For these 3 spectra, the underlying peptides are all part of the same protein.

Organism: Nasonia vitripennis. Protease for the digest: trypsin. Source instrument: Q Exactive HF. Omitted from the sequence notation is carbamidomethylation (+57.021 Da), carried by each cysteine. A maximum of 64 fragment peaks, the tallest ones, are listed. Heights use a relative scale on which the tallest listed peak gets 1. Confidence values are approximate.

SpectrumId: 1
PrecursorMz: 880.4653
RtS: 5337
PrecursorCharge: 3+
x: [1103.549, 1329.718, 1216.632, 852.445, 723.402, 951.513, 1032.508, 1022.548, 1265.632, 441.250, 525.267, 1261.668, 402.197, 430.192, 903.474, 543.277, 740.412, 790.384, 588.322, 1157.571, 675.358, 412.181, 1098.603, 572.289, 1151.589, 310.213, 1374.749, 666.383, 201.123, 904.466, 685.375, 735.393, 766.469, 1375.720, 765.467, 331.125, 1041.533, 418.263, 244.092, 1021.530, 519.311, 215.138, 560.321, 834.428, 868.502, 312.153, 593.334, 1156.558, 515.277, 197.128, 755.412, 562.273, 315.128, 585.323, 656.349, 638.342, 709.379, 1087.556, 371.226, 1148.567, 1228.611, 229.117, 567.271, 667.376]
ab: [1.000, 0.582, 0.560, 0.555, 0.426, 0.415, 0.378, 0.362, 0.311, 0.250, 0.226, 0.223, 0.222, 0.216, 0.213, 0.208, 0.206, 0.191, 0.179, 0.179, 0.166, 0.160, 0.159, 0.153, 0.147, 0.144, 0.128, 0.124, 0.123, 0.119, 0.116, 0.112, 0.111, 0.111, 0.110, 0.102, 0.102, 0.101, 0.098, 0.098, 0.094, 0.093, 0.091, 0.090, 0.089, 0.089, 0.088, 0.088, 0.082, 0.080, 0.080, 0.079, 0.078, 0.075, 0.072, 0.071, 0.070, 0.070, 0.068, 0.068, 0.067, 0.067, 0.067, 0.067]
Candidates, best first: {"LKEVDLGITEYINEAVEGFTGTIK": "99%"}
Marked peaks: 418.263 y(4); 519.311 y(5); 666.383 y(6); 723.402 y(7); 852.445 y(8); 951.513 y(9); 1022.548 y(10); 1151.589 y(11); 1265.632 y(12); 371.226 b(3); 585.323 b(5); 1098.603 b(10); 1261.668 b(11); 1374.749 b(12); 201.123 y(4)-NH3++; 834.428 y(8)-H2O; 315.128 int. NEA

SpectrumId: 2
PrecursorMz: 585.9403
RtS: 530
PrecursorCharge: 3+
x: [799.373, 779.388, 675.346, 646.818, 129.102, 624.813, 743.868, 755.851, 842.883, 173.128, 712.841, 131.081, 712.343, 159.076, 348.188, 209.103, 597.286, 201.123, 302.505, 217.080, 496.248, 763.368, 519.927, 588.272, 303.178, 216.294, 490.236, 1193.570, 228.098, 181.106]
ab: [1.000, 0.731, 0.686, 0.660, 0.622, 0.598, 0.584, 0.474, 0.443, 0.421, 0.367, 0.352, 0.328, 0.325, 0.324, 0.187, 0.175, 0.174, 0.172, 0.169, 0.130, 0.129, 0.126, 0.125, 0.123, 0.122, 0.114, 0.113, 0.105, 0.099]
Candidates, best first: {"ASSSMVEESKEKDSNK": "99%"}
Marked peaks: 131.081 y(2)++; 348.188 y(3); 1193.570 y(10); 597.286 y(10)++; 646.818 y(11)++; 712.343 y(12)++; 755.851 y(13)++; 799.373 y(14)++; 842.883 y(15)++; 159.076 b(2); 129.102 y(1)-H2O; 588.272 y(10)-H2O++; 228.098 b(3)-H2O; 217.080 int. ES; 712.841 y(12)++ isotope

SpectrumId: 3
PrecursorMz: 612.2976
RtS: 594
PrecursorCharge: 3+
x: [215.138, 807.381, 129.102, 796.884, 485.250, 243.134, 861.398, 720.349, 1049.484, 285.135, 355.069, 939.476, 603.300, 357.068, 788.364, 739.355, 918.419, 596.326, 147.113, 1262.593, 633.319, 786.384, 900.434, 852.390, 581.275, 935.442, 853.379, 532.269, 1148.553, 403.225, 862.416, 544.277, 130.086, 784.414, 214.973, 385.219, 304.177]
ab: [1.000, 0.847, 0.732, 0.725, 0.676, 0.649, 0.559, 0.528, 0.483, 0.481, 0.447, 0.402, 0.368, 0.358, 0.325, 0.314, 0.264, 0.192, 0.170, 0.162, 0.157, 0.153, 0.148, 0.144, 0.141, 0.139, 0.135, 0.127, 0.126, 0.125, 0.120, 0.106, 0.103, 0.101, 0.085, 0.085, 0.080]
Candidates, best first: {"IEDSKNVNQSSTEQQK": "99%"}
Marked peaks: 147.113 y(1); 403.225 y(3); 532.269 y(4); 633.319 y(5); 720.349 y(6); 807.381 y(7); 935.442 y(8); 1049.484 y(9); 1148.553 y(10); 1262.593 y(11); 739.355 y(13)++; 796.884 y(14)++; 861.398 y(15)++; 243.134 b(2); 786.384 b(7); 900.434 b(8); 129.102 y(1)-H2O; 130.086 y(1)-NH3; 385.219 y(3)-H2O; 918.419 y(8)-NH3; 788.364 y(14)-NH3++; 852.390 y(15)-H2O++; 215.138 a(2)

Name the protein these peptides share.
Pseudouridylate synthase 7 homolog (A0A7M7G4L4).

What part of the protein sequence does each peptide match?
LKEVDLGITEYINEAVEGFTGTIK (78-101), IEDSKNVNQSSTEQQK (517-532), ASSSMVEESKEKDSNK (790-805).

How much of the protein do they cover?
In residues: 56 of 833, or 7%.